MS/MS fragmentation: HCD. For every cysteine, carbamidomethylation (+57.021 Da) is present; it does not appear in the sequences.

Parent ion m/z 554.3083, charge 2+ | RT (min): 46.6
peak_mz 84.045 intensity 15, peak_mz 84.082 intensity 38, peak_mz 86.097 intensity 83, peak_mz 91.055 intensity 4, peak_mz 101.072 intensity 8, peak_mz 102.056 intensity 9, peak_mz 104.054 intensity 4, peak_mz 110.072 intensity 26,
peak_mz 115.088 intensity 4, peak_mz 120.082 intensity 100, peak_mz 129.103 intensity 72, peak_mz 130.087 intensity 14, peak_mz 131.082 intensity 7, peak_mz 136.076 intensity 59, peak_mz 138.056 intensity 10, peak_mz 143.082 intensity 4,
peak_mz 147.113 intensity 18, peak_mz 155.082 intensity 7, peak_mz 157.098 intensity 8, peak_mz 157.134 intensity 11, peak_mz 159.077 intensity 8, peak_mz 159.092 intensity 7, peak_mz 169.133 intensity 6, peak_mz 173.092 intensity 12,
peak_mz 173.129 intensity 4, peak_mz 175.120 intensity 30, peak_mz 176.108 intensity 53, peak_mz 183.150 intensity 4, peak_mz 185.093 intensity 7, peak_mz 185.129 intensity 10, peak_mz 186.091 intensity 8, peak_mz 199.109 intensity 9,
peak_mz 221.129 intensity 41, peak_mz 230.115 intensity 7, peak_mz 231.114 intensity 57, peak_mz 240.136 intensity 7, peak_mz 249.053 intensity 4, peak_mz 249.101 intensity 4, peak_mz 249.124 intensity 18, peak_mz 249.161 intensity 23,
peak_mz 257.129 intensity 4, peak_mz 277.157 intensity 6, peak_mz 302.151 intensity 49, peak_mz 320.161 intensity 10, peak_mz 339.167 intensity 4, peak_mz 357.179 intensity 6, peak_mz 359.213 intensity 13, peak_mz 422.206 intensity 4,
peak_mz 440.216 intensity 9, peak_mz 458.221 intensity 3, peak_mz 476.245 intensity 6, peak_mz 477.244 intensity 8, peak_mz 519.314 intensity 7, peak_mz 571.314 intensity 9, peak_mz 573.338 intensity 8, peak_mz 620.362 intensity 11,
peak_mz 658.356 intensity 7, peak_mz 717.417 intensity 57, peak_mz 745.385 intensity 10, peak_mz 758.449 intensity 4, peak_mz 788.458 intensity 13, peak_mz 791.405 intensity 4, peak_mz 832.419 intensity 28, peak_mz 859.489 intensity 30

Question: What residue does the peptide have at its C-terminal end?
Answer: The residue is lysine (K).

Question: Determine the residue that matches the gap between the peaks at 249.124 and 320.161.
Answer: The step is 71.037; alanine (A) has residue mass 71.037 and matches it.

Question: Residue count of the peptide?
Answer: It has 11 residues.

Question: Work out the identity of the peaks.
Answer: Imm-K-NH3 = 84.082, Imm-L/I = 86.097, int. AA-CO = 115.088, Imm-F = 120.082, y1-H2O = 129.103, y1-NH3 = 130.087, int. TG-CO = 131.082, int. AA = 143.082, y1 = 147.113, int. TA-H2O = 155.082, int. TG = 159.077, int. TA = 173.092, int. PT = 199.109, a2 = 221.129, b2-H2O = 231.114, int. AAP = 240.136, b2 = 249.124, b3-H2O = 302.151, b3 = 320.161, int. PTGT = 357.179, y7²⁺ = 359.213, y5 = 519.314, int. PTGTTI = 571.314, y6 = 620.362, y7 = 717.417, y8 = 788.458, y9 = 859.489

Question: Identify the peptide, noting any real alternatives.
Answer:
1. FTAAPTGTTIK - secure, 99%

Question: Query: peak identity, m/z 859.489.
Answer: The identity of the m/z 859.489 peak is y9: the last 9 residues (AAPTGTTIK), charge 1+.

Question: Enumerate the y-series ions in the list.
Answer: y1, y5, y6, y7, y8 and y9.